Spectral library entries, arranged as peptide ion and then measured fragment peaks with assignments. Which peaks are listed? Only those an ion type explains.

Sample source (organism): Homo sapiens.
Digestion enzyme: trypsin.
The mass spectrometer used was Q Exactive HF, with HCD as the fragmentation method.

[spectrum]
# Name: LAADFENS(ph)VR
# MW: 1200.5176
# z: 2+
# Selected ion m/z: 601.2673
120.081,21 <immonium F>; 157.134,69 <a2>; 175.119,32 <y1>; 185.129,100 <b2>; 256.166,14 <b3>; 274.188,21 <y2>; 367.185,6 <y6-H3PO4++>; 371.193,12 <b4>; 416.175,6 <y6++>; 457.252,23 <y4-H3PO4>
509.207,5 <y8++>; 555.229,14 <y4>; 586.293,15 <y5-H3PO4>; 666.261,16 <y5-H2O>; 733.366,35 <y6-H3PO4>; 831.340,31 <y6>; 848.390,22 <y7-H3PO4>; 919.428,67 <y8-H3PO4>; 946.372,30 <y7>; 990.465,19 <y9-H3PO4>
1017.406,69 <y8>; 1088.440,22 <y9>
Posterior probability: 99%

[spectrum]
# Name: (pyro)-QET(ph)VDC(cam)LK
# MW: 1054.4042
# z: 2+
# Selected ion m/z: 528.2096
129.103,7 <y1-H2O>; 130.087,6 <y1-NH3>; 147.113,16 <y1>; 213.087,4 <a2>; 223.072,2 <b2-H2O>; 241.082,10 <b2>; 260.197,11 <y2>; 276.066,8 <DC(cam) internal>; 317.665,2 <y5++>; 324.119,19 <b3-H3PO4>
359.184,5 <y6-H3PO4++>; 389.148,2 <DC(cam)L internal>; 420.228,18 <y3>; 422.097,9 <b3>; 423.188,10 <b4-H3PO4>; 479.222,10 <precursor-H3PO4++>; 517.245,3 <y4-H2O>; 518.228,4 <y4-NH3>; 535.256,100 <y4>; 538.215,5 <b5-H3PO4>
634.324,17 <y5>; 717.361,14 <y6-H3PO4>
Posterior probability: 99%